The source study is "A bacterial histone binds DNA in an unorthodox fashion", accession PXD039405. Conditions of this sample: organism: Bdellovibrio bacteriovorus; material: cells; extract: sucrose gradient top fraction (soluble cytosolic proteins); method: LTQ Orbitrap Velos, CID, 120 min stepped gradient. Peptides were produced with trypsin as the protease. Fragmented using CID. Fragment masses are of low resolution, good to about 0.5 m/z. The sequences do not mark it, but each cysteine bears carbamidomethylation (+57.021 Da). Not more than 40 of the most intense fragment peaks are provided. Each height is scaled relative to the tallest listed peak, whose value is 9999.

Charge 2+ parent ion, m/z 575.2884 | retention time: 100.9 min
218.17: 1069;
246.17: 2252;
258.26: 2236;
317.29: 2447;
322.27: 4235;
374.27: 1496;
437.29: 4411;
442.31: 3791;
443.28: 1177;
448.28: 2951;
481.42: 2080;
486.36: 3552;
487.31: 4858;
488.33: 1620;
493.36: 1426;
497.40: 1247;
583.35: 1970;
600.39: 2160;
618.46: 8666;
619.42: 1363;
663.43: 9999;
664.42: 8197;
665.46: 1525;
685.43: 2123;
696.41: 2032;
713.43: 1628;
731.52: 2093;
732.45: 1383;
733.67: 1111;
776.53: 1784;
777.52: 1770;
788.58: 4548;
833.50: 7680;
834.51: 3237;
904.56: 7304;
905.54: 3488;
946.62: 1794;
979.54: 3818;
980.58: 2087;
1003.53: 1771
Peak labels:
- y2 +M(+15.99)R, 322.27
- y3 +D, 437.29
- y5 +LI, 663.43
- y6 +L, 776.53
- y7 +G, 833.50
- y8 +A, 904.56
- b2 +NM, 246.17
- b3 +A, 317.29
- b4 +G, 374.27
- b5 +L, 487.31
- b6 +L, 600.39
- b7 +I, 713.43
- b6-NH3, 583.35
- b7-NH3, 696.41
- a2, 218.17
- a7, 685.43
- b5 M+1, 488.33
- y7 M+1, 834.51
- y8 M+1, 905.54
Leading candidate: NMAGLLIDM(+15.99)R
How sure: 99%
Modified residues: oxidation on M9; Elemental formula: C47H84N14O15S2; Mass error: -5.2 ppm; Explained intensity: 53%; Cleavages seen: 7 of 9; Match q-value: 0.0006; Species: Bdellovibrio bacteriovorus; Observed mass: 1148.562 Da; Order not shown by the fragments: N1-M2, M9-R10